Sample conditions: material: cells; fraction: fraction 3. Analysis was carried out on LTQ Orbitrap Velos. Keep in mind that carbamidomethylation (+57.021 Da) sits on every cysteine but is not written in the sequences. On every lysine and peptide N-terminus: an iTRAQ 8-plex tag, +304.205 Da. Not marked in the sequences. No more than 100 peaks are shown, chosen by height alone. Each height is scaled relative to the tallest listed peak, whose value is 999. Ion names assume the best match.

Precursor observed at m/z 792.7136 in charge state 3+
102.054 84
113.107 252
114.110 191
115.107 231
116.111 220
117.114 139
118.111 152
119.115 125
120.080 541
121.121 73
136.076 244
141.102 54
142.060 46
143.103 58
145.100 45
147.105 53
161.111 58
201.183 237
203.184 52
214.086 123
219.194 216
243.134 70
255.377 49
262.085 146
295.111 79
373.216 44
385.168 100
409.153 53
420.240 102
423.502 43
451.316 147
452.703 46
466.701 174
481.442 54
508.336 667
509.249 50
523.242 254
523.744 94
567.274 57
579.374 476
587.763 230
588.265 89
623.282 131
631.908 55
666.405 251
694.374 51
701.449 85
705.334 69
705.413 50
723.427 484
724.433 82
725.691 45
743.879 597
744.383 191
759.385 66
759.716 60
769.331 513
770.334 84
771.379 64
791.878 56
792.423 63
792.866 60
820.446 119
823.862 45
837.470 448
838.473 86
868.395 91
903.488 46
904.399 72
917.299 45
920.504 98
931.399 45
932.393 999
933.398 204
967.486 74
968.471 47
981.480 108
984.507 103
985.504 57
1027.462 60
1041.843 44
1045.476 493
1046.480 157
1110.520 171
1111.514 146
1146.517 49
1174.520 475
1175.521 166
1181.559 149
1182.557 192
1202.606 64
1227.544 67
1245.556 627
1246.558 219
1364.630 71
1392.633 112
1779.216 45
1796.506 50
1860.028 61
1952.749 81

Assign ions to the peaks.
- 102.05: immonium E
- 113.11: reporter ion
- 114.11: reporter ion
- 115.11: reporter ion
- 116.11: reporter ion
- 117.11: reporter ion
- 118.11: reporter ion
- 119.12: reporter ion
- 121.12: reporter ion
- 136.08: immonium Y
- 243.13: internal IE
- 262.09: internal M[Oxidation]N
- 295.11: internal FM[Oxidation]
- 409.15: internal FM[Oxidation]N
- 420.24: b1
- 451.32: y1
- 508.34: y2
- 567.27: b2
- 579.37: y3
- 666.41: y4
- 705.33: b4-CH4SO
- 705.41: y5-H2O
- 723.43: y5
- 724.43: y5 M+1
- 769.33: b4
- 770.33: b4 M+1
- 771.38: precursor-CH4SO 3+
- 820.45: y6-NH3
- 837.47: y6
- 838.47: y6 M+1
- 868.40: b5-CH4SO
- 904.40: a5
- 920.50: y7-CH4SO
- 932.39: b5
- 933.40: b5 M+1
- 967.49: y7-NH3
- 981.48: b6-CH4SO
- 984.51: y7
- 985.50: y7 M+1
- 1027.46: b6-H2O
- 1045.48: b6
- 1046.48: b6 M+1
- 1110.52: b7-CH4SO
- 1111.51: b7-CH4SO M+1
- 1146.52: a7
- 1174.52: b7
- 1175.52: b7 M+1
- 1181.56: b8-CH4SO
- 1182.56: b8-CH4SO M+1
- 1202.61: y9
- 1227.54: b8-H2O
- 1245.56: b8
- 1246.56: b8 M+1
- 1364.63: a9
- 1392.63: b9

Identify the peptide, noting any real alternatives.
DM[Oxidation]SDYIEAFM[Oxidation]NGSAGK
Conf.: almost certain, 99%

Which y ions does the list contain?
y1, y2, y3, y4, y5, y6, y7 and y9.